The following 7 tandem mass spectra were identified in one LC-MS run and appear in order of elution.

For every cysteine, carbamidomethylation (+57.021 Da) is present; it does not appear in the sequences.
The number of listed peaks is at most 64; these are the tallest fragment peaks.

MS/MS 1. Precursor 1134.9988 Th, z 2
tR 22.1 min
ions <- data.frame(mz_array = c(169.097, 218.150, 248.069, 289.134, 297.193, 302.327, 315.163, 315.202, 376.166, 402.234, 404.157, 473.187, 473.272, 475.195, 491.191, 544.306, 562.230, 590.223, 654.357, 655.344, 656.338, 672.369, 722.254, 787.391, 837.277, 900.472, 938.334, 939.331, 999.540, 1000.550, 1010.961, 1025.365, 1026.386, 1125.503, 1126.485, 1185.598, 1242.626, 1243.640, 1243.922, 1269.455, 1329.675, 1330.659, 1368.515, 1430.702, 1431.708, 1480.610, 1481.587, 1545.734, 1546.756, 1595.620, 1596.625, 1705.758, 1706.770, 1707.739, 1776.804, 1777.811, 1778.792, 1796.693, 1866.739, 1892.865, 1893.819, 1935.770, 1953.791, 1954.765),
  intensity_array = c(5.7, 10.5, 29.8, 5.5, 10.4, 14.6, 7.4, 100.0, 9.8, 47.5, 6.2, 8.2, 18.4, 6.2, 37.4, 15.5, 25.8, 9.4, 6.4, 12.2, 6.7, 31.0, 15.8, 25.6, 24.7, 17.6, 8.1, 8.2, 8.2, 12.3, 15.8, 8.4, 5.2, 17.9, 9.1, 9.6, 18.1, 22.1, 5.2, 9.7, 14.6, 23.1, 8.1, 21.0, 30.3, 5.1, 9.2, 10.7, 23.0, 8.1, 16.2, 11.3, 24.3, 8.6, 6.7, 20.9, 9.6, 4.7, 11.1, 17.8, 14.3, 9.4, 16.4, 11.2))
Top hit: SCKDACDTSGGEVIDQAASPAK with an M+2 precursor
Confidence in the match: confident
Theoretical neutral mass: 2265.9842 Da
Intensity explained: 77%
Peak annotations:
ion	m/z
y3	315.202
y4	402.234
b4	491.191
y7	672.369
y15 iso1	1431.708
b2	248.069
b5	562.230
y8	787.391
b7	837.277
y17 iso1	1706.770
y13 iso1	1243.640
y15	1430.702
y18 iso1	1777.811
y5	473.272
y13	1242.626
precursor-NH3^2	1125.503
y9	900.472
b15 iso1	1596.625
b6	722.254
y6	544.306
y14	1329.675
y10 iso1	1000.550
y7-NH3	655.344
y17	1705.758
y16	1545.734
y2	218.150
y3-H2O	297.193
b3	376.166
y12	1185.598
b19-NH3	1935.770
b9	1025.365
y10	999.540
b4-H2O	473.187
b8 iso1	939.331
b15	1595.620
b8	938.334
y14-H2O^2	656.338
y18	1776.804
y7-H2O	654.357
CKDA internal	475.195
CKD internal	404.157
PA internal	169.097
CK internal	289.134
b14	1480.610

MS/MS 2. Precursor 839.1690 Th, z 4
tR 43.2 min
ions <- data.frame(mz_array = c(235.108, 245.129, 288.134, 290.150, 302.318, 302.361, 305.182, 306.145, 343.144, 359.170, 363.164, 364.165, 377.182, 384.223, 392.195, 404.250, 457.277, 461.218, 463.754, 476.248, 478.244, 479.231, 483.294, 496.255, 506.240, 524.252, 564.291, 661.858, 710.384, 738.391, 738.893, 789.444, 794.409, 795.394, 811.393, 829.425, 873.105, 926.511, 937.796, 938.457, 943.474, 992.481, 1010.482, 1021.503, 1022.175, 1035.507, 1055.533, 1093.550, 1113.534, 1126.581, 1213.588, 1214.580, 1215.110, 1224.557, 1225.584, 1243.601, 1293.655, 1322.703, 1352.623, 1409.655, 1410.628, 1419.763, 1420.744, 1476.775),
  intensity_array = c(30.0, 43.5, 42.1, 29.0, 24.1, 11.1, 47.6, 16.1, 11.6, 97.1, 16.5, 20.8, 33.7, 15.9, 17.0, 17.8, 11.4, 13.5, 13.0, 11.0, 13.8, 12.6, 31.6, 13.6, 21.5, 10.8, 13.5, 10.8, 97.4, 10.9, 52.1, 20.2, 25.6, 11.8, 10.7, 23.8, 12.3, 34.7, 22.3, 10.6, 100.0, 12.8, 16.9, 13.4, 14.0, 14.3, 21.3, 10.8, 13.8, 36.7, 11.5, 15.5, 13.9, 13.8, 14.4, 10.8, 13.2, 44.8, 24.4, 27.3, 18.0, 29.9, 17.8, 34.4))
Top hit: AAFSFPNMGPLKADDNAQGPPVAEHNASLVSAK with an M+2 precursor
Confidence in the match: confident
Theoretical neutral mass: 3350.6354 Da
Intensity explained: 72%
Peak annotations:
ion	m/z
y28^3	943.474
y14^2	710.384
b4-H2O	359.170
y15^2	738.893
y3	305.182
y13	1322.703
FP internal	245.129
AFS-H2O internal	288.134
y11	1126.581
y9	926.511
y15	1476.775
b4	377.182
FS internal	235.108
y14	1419.763
b3	290.150
b28-NH3^2	1409.655
y16-NH3^2	794.409
y25^3	829.425
b5-H2O	506.240
y10	1055.533
y8	789.444
y4	404.250
y20^2	1010.482
AFS internal	306.145
y24^2	1215.110
b22^2	1113.534
a5	496.255
y30^3	1021.503
y9^2	463.754
y29^3	992.481
FSFP internal	479.231
y26^3	873.105
PNM internal	343.144
b24^2	1213.588
y13^2	661.858
b5	524.252

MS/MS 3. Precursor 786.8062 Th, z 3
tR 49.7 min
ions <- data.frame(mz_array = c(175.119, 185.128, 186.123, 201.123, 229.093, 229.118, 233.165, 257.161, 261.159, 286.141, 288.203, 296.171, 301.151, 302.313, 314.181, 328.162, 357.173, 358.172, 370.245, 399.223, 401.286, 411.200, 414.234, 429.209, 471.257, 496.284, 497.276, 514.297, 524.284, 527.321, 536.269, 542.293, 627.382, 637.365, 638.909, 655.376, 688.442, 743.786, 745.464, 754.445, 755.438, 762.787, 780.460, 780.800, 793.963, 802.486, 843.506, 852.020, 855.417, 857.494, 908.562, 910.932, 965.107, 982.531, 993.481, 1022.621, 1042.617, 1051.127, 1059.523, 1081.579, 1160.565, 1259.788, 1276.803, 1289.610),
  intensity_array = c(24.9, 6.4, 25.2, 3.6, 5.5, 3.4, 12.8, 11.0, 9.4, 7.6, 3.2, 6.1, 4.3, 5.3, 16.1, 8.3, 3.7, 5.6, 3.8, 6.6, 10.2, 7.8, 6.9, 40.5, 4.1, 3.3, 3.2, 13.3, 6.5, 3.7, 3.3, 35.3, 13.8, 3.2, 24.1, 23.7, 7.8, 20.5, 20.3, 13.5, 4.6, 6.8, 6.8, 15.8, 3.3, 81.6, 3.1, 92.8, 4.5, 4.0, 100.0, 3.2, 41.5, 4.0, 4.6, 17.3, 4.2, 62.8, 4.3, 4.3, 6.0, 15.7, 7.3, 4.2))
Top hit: AGKGDILVNNVPLALVRPEILR with an M+1 precursor
Confidence in the match: confident
Theoretical neutral mass: 2356.3954 Da
Intensity explained: 89%
Species: Giardia duodenalis
Peak annotations:
ion	m/z
y16^2	908.562
y15^2	852.020
y14^2	802.486
y19^2	1051.127
y17^2	965.107
b5	429.209
b6	542.293
GK internal	186.123
y1	175.119
y11^2	638.909
b7	655.376
y20^3	743.786
y13^2	745.464
y18^2	1022.621
b4	314.181
precursor-NH3^3	780.800
y11-NH3	1259.788
y5	627.382
b8	754.445
a6	514.297
b3	257.161
y3	401.286
VNN internal	328.162
b5-H2O	411.200
y12^2	688.442
GDI internal	286.141
y11	1276.803
KGDI internal	414.234
y21^3	762.787
GDIL internal	399.223
b6-H2O	524.284
LA internal	185.128
b4-H2O	296.171
GKGD internal	358.172
NN internal	229.093
KGD internal	301.151
y19-NH3^2	1042.617
b10	982.531
DI-CO internal	201.123
DI internal	229.118
RPEI internal	496.284
y2	288.203
b7-H2O	637.365
y15-NH3^2	843.506

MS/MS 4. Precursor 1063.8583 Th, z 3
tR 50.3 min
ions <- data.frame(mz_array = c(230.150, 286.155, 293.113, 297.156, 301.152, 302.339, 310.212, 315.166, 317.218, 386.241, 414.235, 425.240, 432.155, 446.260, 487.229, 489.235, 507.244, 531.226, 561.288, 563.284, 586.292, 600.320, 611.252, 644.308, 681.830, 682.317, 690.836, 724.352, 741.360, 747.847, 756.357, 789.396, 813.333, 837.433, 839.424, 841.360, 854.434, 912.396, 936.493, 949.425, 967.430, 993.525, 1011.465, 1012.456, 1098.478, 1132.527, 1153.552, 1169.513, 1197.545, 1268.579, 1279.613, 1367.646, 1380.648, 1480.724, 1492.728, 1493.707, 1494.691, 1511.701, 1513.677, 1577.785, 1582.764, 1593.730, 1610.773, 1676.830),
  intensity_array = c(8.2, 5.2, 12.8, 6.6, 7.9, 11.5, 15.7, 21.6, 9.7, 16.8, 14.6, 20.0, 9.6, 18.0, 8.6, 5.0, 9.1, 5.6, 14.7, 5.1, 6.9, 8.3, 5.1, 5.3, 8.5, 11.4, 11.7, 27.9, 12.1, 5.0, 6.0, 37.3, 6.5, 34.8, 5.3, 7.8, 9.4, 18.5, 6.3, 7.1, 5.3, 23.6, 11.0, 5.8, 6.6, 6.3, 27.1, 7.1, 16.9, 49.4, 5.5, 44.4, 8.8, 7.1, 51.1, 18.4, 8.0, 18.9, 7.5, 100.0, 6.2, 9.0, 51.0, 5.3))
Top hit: ISNVWVAGNHSNTMVPIVDCGVIYDEGLK with an M+2 precursor
Confidence in the match: confident
Theoretical neutral mass: 3186.5478 Da
Intensity explained: 72%
Peak annotations:
ion	m/z
y14	1577.785
b15	1610.773
y11	1268.579
y12	1367.646
y14^2	789.396
y7	837.433
y6	724.352
y10	1153.552
y9	993.525
b3	315.166
PIVD internal	425.240
b14	1511.701
b14-H2O	1493.707
y4	446.260
a4	386.241
VPI internal	310.212
y5	561.288
b4	414.235
b13^2	690.836
b13-NH3^2	682.317
y3	317.218
VDCG internal	432.155
b15-NH3	1593.730
b13	1380.648
SNVW internal	487.229
b13-H2O^2	681.830
b5	600.320
b14-NH3	1494.691
SNV internal	301.152
y13	1480.724
b3-H2O	297.156
y8	936.493
b14^2	756.357
b12	1279.613
VW internal	286.155
b14-NH3^2	747.847

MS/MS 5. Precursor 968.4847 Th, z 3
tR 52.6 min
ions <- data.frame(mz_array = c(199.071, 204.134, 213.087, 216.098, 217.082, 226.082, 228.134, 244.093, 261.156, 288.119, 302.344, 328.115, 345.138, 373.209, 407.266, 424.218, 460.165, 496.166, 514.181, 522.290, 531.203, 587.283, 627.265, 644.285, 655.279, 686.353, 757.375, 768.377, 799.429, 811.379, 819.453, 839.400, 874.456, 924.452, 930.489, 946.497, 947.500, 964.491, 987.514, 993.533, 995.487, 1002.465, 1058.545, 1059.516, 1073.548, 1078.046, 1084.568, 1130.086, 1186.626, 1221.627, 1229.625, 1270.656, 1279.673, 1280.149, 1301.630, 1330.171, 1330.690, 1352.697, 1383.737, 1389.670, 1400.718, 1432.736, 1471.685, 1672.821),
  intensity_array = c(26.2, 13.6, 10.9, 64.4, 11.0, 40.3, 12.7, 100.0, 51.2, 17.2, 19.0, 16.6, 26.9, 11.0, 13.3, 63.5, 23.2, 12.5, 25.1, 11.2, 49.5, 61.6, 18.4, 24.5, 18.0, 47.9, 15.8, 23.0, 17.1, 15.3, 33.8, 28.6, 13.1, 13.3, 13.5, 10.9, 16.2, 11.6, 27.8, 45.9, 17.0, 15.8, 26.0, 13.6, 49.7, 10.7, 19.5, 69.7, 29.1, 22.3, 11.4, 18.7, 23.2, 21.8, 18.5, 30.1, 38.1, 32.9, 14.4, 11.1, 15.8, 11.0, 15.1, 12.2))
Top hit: NETDAILCPRPGFPLYASTIVYYGGK with an M+1 precursor
Confidence in the match: confident
Theoretical neutral mass: 2901.4371 Da
Intensity explained: 67%
Peak annotations:
ion	m/z
b2	244.093
y20^2	1130.086
a2	216.098
y4	424.218
y5	587.283
y3	261.156
y19^2	1073.548
b5	531.203
y6	686.353
y18^2	993.533
b2-H2O	226.082
y24^2	1330.171
y21^2	1186.626
y9	987.514
b3	345.138
TD-H2O internal	199.071
y10	1058.545
b5-NH3	514.181
b6	644.285
b4	460.165
y23^2	1279.673
y11	1221.627
y23-H2O^2	1270.656
b6-NH3	627.265
TDA internal	288.119
y7	799.429
b3-NH3	328.115
b7	757.375
b13	1471.685
y2	204.134
TD internal	217.082
ASTI internal	373.209

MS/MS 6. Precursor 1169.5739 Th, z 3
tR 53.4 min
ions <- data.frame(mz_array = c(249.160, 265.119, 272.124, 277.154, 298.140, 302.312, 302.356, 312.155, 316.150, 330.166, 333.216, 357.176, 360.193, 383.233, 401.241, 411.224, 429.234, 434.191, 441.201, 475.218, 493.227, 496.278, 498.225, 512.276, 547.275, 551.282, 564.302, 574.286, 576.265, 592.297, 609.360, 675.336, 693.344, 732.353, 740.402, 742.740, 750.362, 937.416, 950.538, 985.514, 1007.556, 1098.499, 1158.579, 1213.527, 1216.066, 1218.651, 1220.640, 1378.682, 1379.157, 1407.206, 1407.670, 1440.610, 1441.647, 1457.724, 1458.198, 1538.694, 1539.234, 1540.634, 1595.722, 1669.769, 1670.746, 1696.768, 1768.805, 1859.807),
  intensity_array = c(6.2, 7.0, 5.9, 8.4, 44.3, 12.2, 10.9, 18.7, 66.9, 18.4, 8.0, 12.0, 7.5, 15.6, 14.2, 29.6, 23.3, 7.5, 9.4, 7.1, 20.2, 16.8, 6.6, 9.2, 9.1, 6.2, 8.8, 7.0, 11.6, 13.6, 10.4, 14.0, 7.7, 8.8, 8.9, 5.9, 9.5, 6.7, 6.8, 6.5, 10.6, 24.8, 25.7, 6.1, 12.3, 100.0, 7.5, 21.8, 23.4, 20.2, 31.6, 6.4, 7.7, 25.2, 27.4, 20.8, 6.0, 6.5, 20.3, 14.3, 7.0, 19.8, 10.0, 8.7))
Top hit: VDTLYTGPLDDPAAEAIRNCDPNGPLMLYVSK with an M+1 precursor
Confidence in the match: fairly confident
Theoretical neutral mass: 3504.6905 Da
Intensity explained: 61%
Species: Giardia duodenalis
Peak annotations:
ion	m/z
y11	1218.651
b3	316.150
b3-H2O	298.140
b4-H2O	411.224
y21^2	1158.579
y27^2	1457.724
b4	429.234
y25^2	1378.682
DTLY internal	493.227
y26^2	1407.206
DTL-H2O internal	312.155
DTL internal	330.166
y4	496.278
a4	401.241
b6-H2O	675.336
b5	592.297
y9	1007.556
y5	609.360
b7	750.362
PLDD internal	441.201
y6	740.402
b7-H2O	732.353
a5	564.302
LY internal	277.154
y3	333.216
b6	693.344
b5-H2O	574.286
YT internal	265.119
y8	950.538
LY-CO internal	249.160
y28^2	1539.234
AAE internal	272.124

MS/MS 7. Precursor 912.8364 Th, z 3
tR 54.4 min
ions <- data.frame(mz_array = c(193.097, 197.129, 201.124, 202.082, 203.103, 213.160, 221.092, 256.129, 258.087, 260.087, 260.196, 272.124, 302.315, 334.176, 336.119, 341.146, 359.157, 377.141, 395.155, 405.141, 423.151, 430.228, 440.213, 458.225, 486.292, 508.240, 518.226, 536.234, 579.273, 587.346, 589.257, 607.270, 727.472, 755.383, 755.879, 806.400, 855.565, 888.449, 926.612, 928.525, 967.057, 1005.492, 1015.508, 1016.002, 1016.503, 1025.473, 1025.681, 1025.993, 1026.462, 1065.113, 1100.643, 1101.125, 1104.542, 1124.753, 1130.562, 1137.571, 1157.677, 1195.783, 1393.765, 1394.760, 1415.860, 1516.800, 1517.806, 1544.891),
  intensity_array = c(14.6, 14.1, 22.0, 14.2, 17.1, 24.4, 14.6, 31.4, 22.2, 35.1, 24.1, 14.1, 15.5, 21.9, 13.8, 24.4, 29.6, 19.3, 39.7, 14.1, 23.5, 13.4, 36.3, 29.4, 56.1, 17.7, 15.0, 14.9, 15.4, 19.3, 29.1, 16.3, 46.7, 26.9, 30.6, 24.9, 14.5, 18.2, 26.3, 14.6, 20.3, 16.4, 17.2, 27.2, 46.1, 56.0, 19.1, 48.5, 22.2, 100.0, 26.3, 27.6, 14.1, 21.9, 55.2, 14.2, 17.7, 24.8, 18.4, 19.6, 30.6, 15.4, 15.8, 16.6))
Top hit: SDGYLAPVTSSLEGYAVVAKPVSILAK with an M+1 precursor
Confidence in the match: confident
Theoretical neutral mass: 2734.4793 Da
Intensity explained: 40%
Species: Giardia duodenalis
Peak annotations:
ion	m/z
y21^2	1065.113
y7	727.472
a4	395.155
b3	260.087
y14	1415.860
b6-H2O	589.257
y9	926.612
y22^2	1100.643
y12	1195.783
b4	423.151
y2-NH3	201.124
GYL internal	334.176
y11	1124.753
y19^2	967.057
y10	1025.681
a5	508.240
y15	1544.891
b6	607.270
a6	579.273
b5-H2O	518.226
b5	536.234
y8	855.565
b23-H2O^2	1137.571
b4-H2O	405.141
DGY internal	336.119

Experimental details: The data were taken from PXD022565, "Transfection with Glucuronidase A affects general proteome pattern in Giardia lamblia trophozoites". Sample source (organism): Giardia duodenalis assemblage B. The enzyme used for digestion was trypsin. Fragmentation was carried out by HCD, with Q Exactive HF as the instrument.